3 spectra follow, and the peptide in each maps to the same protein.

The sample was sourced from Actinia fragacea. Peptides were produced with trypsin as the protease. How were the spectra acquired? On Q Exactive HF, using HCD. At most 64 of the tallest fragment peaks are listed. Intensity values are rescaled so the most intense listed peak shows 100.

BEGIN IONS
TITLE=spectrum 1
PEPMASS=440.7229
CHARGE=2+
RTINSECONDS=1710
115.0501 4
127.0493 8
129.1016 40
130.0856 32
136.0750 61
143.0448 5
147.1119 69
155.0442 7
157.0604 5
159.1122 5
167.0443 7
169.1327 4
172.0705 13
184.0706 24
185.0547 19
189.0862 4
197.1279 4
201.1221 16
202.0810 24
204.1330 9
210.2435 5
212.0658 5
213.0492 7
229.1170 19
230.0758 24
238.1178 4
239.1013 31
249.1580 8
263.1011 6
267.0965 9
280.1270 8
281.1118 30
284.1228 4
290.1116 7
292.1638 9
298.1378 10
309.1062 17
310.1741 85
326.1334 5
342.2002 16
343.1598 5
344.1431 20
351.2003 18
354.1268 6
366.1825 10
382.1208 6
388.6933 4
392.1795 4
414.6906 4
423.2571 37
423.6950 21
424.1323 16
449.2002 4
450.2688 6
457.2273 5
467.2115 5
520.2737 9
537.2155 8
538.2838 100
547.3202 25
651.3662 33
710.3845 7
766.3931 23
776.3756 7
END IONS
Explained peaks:
mz,ion
147.1119,y1
310.1741,y2
423.2571,y3
538.2838,y4
651.3662,y5
766.3931,y6
230.0758,b2
343.1598,b3
129.1016,y1-H2O
130.0856,y1-NH3
292.1638,y2-H2O
520.2737,y4-H2O
212.0658,b2-H2O
213.0492,b2-NH3
326.1334,b3-NH3
202.0810,a2
201.1221,internal DL-CO
229.1170,internal DL
342.2002,internal LDL
344.1431,internal DLD
392.1795,internal DLY
457.2273,internal DLDL
136.0750,imm. Y
Peptide call: NDLDLYK
Posterior probability: 99%

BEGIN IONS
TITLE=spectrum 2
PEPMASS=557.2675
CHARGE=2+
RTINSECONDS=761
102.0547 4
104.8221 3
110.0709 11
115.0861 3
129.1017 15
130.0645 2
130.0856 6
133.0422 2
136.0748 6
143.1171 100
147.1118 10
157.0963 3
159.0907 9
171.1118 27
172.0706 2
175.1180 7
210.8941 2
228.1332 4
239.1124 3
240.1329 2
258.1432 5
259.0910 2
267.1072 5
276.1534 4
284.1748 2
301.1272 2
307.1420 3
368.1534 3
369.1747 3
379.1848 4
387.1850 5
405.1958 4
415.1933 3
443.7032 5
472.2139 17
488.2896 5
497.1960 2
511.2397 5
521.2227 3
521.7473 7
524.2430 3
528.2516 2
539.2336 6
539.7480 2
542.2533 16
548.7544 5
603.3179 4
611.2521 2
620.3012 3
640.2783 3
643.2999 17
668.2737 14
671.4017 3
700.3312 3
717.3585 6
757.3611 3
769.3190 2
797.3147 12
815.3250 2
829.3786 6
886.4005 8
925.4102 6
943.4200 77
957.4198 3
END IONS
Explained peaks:
mz,ion
147.1118,y1
276.1534,y2
405.1958,y3
542.2533,y4
643.2999,y5
829.3786,y6
415.1933,y6 2+
886.4005,y7
443.7032,y7 2+
943.4200,y8
472.2139,y8 2+
521.7473,y9 2+
171.1118,b2
228.1332,b3
129.1017,y1-H2O
130.0856,y1-NH3
258.1432,y2-H2O
387.1850,y3-H2O
524.2430,y4-H2O
925.4102,y8-H2O
143.1171,a2
548.7544,precursor-NH3 2+
157.0963,internal VG
239.1124,internal TH
259.0910,internal EE
267.1072,internal HE
301.1272,internal GGW
368.1534,internal THE
497.1960,internal THEE
102.0547,imm. E
110.0709,imm. H
159.0907,imm. W
Peptide call: AVGGWTHEEK
Posterior probability: 99%

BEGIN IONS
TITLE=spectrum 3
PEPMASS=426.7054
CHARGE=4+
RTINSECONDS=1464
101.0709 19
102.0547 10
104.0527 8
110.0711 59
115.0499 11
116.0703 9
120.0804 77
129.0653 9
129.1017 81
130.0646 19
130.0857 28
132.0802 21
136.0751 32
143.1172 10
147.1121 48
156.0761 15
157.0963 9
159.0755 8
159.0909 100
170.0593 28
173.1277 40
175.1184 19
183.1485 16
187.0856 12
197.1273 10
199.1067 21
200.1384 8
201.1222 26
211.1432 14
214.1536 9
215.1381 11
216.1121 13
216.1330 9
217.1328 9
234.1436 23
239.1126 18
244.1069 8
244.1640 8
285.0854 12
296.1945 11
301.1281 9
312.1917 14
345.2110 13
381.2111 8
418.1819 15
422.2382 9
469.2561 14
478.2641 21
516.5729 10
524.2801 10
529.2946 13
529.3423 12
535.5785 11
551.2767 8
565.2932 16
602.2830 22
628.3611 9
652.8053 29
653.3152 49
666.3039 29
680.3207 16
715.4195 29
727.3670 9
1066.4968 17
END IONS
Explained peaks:
mz,ion
147.1121,y1
234.1436,y2
381.2111,y3
478.2641,y4
565.2932,y5
680.3207,y6
1066.4968,y9
602.2830,y10 2+
652.8053,y11 2+
516.5729,y13 3+
535.5785,y14 3+
157.0963,b2
130.0857,y1-NH3
216.1330,y2-H2O
129.1017,a2
115.0499,internal GG
216.1121,internal GW-CO
239.1126,internal TH
244.1069,internal GW
301.1281,internal GGW
102.0547,imm. E
110.0711,imm. H
120.0804,imm. F
159.0909,imm. W
Peptide call: VGGWTHEEKDSPFSK
Posterior probability: 99%

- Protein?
  Acidic mammalian chitinase-like (LOC116305530, A0A6P8IZG9, Actinia tenebrosa).

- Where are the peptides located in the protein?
  NDLDLYK (72-78), AVGGWTHEEK (95-104), VGGWTHEEKDSPFSK (96-110).

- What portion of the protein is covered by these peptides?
  Residue count: 23 covered of 757 total (3%).